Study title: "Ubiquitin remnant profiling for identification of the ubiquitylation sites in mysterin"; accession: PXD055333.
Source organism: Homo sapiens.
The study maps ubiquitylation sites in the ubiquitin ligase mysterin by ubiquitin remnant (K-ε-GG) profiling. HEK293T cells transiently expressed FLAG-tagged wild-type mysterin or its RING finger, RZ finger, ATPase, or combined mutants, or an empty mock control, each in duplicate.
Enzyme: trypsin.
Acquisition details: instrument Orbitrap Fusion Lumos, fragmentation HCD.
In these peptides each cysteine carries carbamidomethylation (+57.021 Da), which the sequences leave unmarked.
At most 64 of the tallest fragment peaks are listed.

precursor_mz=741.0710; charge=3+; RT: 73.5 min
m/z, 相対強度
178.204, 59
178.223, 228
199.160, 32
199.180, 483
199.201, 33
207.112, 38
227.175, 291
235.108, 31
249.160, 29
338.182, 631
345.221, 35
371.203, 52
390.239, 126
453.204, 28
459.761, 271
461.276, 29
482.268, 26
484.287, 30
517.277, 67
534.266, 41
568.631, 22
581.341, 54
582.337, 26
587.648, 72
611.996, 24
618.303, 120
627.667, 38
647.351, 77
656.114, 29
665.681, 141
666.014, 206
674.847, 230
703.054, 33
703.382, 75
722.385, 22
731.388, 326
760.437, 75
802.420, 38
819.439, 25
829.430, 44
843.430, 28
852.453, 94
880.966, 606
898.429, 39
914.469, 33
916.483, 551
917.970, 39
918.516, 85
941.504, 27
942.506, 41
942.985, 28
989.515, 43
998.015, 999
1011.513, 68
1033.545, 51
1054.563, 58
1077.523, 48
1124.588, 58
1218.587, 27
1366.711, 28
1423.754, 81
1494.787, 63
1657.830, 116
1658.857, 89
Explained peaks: 338.182 y2 +YR | 453.204 y3 +D | 722.385 y5 +IR | 819.439 y6 +P | 918.516 y7 +V | 459.761 y7^2 | 1033.545 y8 +D | 517.277 y8^2 | 618.303 y10^2 +SD | 674.847 y11^2 +L | 731.388 y12^2 +I | 852.453 y13^2 +K[+114.0429] | 880.966 y14^2 +G | 916.483 y15^2 +A | 998.015 y16^2 +Y | 665.681 y16^3 | 1054.563 y17^2 +I | 227.175 b2 +LI | 390.239 b3 +Y | 461.276 b4 +A | 760.437 b6 +GK[+114.0429] | 942.506 b16^2 | 802.420 y6-NH3 | 1218.587 y10-NH3 | 989.515 y16-NH3^2 | 199.180 a2 | 207.112 int(YA-CO) | 235.108 int(YA) | 371.203 int(AGK[+114.0429]) | 482.268 int(PIRD) | 484.287 int(AGK[+114.0429]I) | 534.266 int(YAGK[+114.0429]) | 666.014 y16^3 isotope
Best hit: LIYAGK[+114.0429]ILSDDVPIRDYR - very strong, 99%
Modifications: a diglycine remnant of ubiquitin on K6 | Theoretical neutral mass: 2220.1903 Da | Precursor error: +0.4 ppm | Protein match: UV excision repair protein RAD23 homolog A (RAD23A, P54725) | Position in protein: 48-65 | Precursor neutral mass: 2220.191 Da | Order taken from the database: S9-D10, I14-R15, Y17-R18